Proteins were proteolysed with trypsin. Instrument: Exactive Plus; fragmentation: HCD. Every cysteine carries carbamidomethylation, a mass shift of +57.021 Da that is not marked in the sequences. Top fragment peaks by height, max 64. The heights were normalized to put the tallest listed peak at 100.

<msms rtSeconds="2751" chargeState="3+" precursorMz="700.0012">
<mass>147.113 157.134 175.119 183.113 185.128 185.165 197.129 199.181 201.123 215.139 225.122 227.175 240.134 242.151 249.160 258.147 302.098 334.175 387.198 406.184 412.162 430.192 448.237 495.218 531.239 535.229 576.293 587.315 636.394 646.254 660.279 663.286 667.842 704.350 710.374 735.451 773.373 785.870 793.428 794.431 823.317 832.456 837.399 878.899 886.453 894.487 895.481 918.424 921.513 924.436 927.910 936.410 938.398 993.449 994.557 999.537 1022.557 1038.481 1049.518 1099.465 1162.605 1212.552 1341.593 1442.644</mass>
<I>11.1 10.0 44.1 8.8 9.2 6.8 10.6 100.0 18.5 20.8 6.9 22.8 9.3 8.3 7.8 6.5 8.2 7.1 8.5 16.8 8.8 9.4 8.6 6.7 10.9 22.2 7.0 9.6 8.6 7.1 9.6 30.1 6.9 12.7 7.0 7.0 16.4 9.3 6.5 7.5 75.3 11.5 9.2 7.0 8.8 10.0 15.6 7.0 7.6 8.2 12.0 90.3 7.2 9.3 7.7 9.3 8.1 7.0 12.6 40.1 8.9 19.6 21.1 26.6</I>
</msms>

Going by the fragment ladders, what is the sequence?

At charge 3+, a precursor m/z of 700.0012 gives a neutral mass of 2096.982 Da.

y ladder as read from the C-terminus, with water plus a proton (19.018) as the base:
y1 175.119: +156.101 = R
y3 406.184: +231.065 = perhaps A + C(+57.02) (order unknown)
y4 535.229: +129.045 = E
y5 663.286: +128.057 = Q
y6 823.317: +160.031 = C(+57.02)
y7 936.410: +113.093 = L/I
y8 1099.465: +163.055 = Y
y9 1212.552: +113.087 = L/I
y10 1341.593: +129.041 = E
y11 1442.644: +101.051 = T
Last y ion to MH+: 655.35 = a stretch that the mass alone does not identify

From the N-terminus, the b series, with one proton (1.007) as its origin:
b2 227.175: +226.168 = perhaps L/I + L/I
b? 886.453: +659.278 = a stretch that the mass alone does not identify
b? 999.537: +113.084 = L/I
b? 1162.605: +163.068 = Y

Between the cleavages of b 227.175 and y 1442.644, by the precursor mass: 429.18 = a stretch that the mass alone does not identify

These steps get as far as {226.168}{429.18}TELYLCQE{231.065}R, leaving the gaps open. Any L could be I.

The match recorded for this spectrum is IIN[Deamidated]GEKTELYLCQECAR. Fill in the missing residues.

- II: calculated 226.168, observed 226.168
- N[Deamidated]GEK: calculated 429.186, observed 429.18
- C[Carbamidomethyl]A: calculated 231.068, observed 231.065
Peptide mass: 2096.987 Da (calculated).

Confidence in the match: near certain
Peak assignments:
175.119	y1
406.184	y3
535.229	y4
663.286	y5
823.317	y6
412.162	y6^2
936.410	y7
1099.465	y8
1212.552	y9
1341.593	y10
1442.644	y11
785.870	y12^2
878.899	y14^2
227.175	b2
886.453	b8
999.537	b9
1162.605	b10
646.254	y5-NH3
927.910	y15-NH3^2
918.424	b15-NH3^2
199.181	a2
240.134	internal-EK-H2O
258.147	internal-EK
302.098	internal-N[Deamidated]GE
430.192	internal-N[Deamidated]GEK